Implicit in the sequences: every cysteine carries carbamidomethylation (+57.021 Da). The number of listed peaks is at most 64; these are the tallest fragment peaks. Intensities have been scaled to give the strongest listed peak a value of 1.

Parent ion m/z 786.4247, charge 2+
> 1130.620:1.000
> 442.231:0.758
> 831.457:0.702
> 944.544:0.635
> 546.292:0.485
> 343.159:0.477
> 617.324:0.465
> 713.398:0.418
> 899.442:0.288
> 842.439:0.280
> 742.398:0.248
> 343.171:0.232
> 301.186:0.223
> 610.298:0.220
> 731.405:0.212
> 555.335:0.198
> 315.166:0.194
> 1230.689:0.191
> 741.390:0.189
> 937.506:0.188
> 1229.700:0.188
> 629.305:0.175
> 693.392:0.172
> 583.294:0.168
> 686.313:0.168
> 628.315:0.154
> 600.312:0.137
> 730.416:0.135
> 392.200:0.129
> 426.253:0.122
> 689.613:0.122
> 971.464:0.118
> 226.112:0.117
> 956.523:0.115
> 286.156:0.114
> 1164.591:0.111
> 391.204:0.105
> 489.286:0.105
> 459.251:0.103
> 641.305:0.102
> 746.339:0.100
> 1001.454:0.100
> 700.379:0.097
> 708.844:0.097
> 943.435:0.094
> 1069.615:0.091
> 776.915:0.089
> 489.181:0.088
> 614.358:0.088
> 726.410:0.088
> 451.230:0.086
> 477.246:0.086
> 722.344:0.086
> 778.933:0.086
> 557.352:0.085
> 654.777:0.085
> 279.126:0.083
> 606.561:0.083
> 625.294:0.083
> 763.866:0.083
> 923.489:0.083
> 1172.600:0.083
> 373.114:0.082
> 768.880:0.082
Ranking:
- ADGVVWLTIASSAPGK 0.99
PTMs: none
Chemical formula: C71H114N18O22
Error: -0.4 ppm
Explained intensity: 61%
Protein match: Thiol-disulfide isomerase and thioredoxin (CCNA_00220, A0A0H3C425)
Location: 79-94
Taxon: Caulobacter vibrioides
Fragment ions: 301.186: y3; 459.251: y5; 546.292: y6; 617.324: y7; 730.416: y8; 831.457: y9; 944.544: y10; 1130.620: y11; 1229.700: y12; 693.392: y14^2; 343.159: b4; 442.231: b5; 628.315: b6; 741.390: b7; 842.439: b8; 742.398: y15-NH3^2; 610.298: b6-H2O; 937.506: b9-H2O; 315.166: a4; 600.312: a6; 713.398: a7; 286.156: int. VW

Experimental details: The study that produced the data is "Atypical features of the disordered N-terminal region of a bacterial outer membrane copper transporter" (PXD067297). The sample was sourced from Caulobacter vibrioides NA1000. Recorded for this sample: strain: NA1000; medium: PYE. The digestion used trypsin. Spectrometer: timsTOF Pro.